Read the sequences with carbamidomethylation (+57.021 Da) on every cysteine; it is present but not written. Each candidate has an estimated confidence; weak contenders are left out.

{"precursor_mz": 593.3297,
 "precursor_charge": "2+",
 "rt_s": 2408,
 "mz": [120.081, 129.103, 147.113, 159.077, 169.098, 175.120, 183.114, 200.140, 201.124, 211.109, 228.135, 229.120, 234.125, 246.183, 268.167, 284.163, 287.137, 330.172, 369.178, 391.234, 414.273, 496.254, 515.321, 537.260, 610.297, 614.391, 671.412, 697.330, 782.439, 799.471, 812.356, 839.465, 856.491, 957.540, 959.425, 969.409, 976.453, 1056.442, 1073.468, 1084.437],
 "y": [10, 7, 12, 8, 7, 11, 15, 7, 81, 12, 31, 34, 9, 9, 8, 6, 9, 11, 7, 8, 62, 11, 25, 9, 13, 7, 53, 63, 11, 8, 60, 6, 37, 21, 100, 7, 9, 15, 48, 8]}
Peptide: DLTGQGVTPAVK, firm, 99%
Modifications: none
Elemental formula: C51H88N14O18
Intensity explained: 49%
Backbone bonds with an ion: 9 of 11
Observed mass: 1184.645 Da
Stretches of unproven order: D1-L2, P9-A10
Matched peaks:
147.113  y1
246.183  y2
414.273  y4
515.321  y5
614.391  y6
671.412  y7
799.471  y8
856.491  y9
957.540  y10
229.120  b2
129.103  y1-18
782.439  y8-17
391.234  y8-18^2+
839.465  y9-17
211.109  b2-18
369.178  b4-18
201.124  a2
159.077  int(TG)
169.098  int(PA)
268.167  int(PAV)
287.137  int(TGQ)
Probable second peptide in the scan: INFDSNSAYR [z=2] - y1 175.120, b2 228.135, y4 496.254, y5 610.297, y6 697.330, y7 812.356, y8 959.425, y9 1073.468

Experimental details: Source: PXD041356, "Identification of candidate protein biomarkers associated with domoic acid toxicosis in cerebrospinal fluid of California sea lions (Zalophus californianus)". The sample under study is from Zalophus californianus. Cleavage enzyme: trypsin. Spectra were acquired on Orbitrap Fusion Lumos.